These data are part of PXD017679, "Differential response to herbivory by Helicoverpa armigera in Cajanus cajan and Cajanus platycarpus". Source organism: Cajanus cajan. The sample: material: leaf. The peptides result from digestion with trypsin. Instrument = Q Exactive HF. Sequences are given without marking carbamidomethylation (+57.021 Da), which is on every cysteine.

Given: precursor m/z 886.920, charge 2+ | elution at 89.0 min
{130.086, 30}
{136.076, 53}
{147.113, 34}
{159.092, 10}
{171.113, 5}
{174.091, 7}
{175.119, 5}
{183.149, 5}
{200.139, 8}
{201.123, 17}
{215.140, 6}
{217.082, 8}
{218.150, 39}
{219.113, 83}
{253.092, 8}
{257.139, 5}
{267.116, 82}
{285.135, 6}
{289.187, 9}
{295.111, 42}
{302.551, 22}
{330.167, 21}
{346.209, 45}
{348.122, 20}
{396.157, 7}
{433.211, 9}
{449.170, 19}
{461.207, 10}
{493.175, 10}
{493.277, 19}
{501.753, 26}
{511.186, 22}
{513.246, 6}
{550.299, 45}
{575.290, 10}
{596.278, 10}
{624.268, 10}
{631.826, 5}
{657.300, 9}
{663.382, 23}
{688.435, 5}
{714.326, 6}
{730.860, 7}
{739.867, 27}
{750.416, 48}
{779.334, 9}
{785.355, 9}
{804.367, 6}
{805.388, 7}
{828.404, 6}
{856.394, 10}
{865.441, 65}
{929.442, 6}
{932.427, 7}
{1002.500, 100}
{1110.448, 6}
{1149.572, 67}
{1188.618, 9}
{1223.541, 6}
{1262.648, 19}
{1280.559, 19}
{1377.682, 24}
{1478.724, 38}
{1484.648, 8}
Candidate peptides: {"YMTDLFHDSLGFGAAK": 0.99}
Mods: none; Molecular formula: C81H117N19O24S; Calculated monoisotopic mass: 1771.8240 Da; Bond coverage: 15 of 15; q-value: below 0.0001; Measured neutral mass: 1771.825 Da; Order taken from the database: none
Peak annotations:
1002.50 → y_10
267.12 → a_2
1149.57 → y_11
865.44 → y_9
136.08 → immonium Y
750.42 → y_8
346.21 → y_4
550.30 → y_6
295.11 → b_2
218.15 → y_2
1478.72 → y_14
147.11 → y_1
130.09 → y_1-17
739.87 → y_14(2+)
501.75 → y_10(2+)
1377.68 → y_13
663.38 → y_7
511.19 → b_4
330.17 → TDL internal
348.12 → MTD internal
1280.56 → b_11
493.28 → y_5
1262.65 → y_12
201.12 → y_2-17
596.28 → a_5
575.29 → y_11(2+)
493.18 → b_4-18
461.21 → MTDL internal
624.27 → b_5
289.19 → y_3
1484.65 → b_13
217.08 → TD internal
200.14 → y_2-18
253.09 → HD internal
805.39 → y_15(2+)
730.86 → y_14-18(2+)
396.16 → b_3
1223.54 → b_10
1110.45 → b_9
513.25 → DLFH internal
285.14 → FH internal
257.14 → FH-28 internal
171.11 → LG internal
631.83 → y_12(2+)